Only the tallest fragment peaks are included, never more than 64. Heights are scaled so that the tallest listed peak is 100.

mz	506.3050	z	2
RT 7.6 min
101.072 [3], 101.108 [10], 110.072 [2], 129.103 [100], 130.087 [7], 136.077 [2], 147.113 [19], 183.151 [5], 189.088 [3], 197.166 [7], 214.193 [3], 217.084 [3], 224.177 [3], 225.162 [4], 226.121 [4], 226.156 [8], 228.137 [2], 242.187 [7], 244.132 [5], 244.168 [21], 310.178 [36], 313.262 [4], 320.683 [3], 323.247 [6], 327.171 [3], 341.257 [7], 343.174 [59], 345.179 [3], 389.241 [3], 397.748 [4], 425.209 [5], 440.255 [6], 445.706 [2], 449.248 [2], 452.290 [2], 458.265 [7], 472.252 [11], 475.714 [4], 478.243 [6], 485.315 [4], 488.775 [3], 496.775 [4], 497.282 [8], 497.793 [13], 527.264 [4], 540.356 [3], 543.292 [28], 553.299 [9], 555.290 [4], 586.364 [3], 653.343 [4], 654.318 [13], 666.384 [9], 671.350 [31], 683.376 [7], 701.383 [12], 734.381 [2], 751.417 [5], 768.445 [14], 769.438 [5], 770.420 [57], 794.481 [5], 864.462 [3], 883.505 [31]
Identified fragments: 101.07 (Q immonium); 101.11 (a1); 129.10 (y1-18); 130.09 (y1-17); 147.11 (y1); 214.19 (a2); 224.18 (b2-18); 225.16 (b2-17); 226.16 (y2-18); 228.14 (internal-VQ); 242.19 (b2); 244.17 (y2); 313.26 (a3); 323.25 (b3-18); 341.26 (b3); 452.29 (b4-17); 472.25 (y5); 497.79 (p-17^2); 540.36 (b5); 543.29 (y6); 654.32 (y7-17); 671.35 (y7); 751.42 (b8-17); 768.45 (b8); 770.42 (y8); 883.51 (y9)
First choice: KLVQAGGNPK, probability 99%
PTMs: none; Theoretical neutral mass: 1010.5873 Da; Error: +8.1 ppm; Bonds covered: 7 of 9; Precursor neutral mass: 1010.595 Da

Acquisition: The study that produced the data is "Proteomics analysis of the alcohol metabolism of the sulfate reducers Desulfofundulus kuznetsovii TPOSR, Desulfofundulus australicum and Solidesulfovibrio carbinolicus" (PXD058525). The sample: material: cells; genotype: wild type; treatment: electron donor: methanol; dose: 20 mM; medium: sulfate basal medium with cobalt and vitamin B12; time: mid-exponential phase. Protease for the digest: trypsin. Instrument: Orbitrap Exploris 480 (fragmentation by HCD).